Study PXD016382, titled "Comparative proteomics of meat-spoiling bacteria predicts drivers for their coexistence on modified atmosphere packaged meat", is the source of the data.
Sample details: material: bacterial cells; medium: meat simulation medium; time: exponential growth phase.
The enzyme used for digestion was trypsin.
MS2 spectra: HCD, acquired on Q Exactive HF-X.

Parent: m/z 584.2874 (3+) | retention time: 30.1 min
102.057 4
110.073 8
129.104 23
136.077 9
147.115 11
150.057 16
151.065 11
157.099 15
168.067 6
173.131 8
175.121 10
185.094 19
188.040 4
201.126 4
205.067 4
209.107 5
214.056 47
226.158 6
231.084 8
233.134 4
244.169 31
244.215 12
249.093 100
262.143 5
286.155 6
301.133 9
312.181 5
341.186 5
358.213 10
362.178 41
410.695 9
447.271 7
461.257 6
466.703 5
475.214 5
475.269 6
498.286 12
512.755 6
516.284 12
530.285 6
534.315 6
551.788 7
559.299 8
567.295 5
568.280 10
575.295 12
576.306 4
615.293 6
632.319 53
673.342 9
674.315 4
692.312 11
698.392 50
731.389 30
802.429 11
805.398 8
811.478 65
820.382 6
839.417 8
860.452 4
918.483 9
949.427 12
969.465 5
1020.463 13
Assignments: 175.12 [y1 +R], 461.26 [y4 +GQT], 575.30 [y5 +N], 632.32 [y6 +G], 731.39 [y7 +V], 802.43 [y8 +A], 559.30 [b5], 673.34 [b6 +N], 820.38 [b7 +M(ox)], 410.70 [b7 2+], 949.43 [b8 +E], 475.21 [b8 2+], 1020.46 [b9 +A], 674.32 [b13 2+], 615.29 [y6-NH3], 466.70 [b8-NH3 2+], 102.06 [E immonium]
Likeliest peptide: KGEMINM(ox)EAVGNGQTR [0.98]
Modified residues: oxidation on M7 | Monoisotopic mass: 1749.8138 Da | Precursor error: +15.2 ppm | Share of listed intensity explained: 23% | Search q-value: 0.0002 | Protein match: Large ribosomal subunit assembly factor BipA (typA, A0AB35FWT7) | Location: 427-442 | Species: Leuconostoc gelidum